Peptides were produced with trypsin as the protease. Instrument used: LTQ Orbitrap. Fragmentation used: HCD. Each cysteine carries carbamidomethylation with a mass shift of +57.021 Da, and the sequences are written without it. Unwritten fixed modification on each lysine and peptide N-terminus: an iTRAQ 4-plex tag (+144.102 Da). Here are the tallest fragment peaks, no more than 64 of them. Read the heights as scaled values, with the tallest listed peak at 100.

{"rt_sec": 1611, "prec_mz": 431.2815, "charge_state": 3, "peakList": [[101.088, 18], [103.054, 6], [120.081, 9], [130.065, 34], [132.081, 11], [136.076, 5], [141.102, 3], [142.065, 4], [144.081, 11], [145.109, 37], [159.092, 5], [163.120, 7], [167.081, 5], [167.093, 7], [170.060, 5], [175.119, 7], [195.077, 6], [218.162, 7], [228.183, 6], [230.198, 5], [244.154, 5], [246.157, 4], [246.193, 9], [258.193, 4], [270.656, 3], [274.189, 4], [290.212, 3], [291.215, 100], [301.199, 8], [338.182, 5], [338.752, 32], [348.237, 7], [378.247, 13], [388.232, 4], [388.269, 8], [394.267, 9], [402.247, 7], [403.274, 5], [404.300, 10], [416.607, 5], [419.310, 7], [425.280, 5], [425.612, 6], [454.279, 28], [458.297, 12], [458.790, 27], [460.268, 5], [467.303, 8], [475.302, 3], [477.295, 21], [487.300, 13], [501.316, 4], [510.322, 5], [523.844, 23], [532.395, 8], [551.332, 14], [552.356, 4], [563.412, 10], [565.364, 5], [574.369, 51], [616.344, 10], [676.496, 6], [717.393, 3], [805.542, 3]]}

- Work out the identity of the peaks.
  145.109: cleaved tag, 218.162: a1, 246.157: b1, 274.189: y1-NH3, 291.215: y1, 338.752: y3^2, 394.267: y4-H2O^2, 403.274: y4^2, 425.280: precursor-H2O^3, 425.612: precursor-H2O^3 13C, 458.297: y5-H2O^2, 458.790: y5-NH3^2, 467.303: y5^2, 487.300: b3, 501.316: b6^2, 523.844: y6^2, 563.412: y2, 616.344: b4, 676.496: y3, 805.542: y4

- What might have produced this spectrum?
  TLQELKK
P(correct): 99%

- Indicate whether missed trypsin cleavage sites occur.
  Missed cleavage count: 1; located after K6.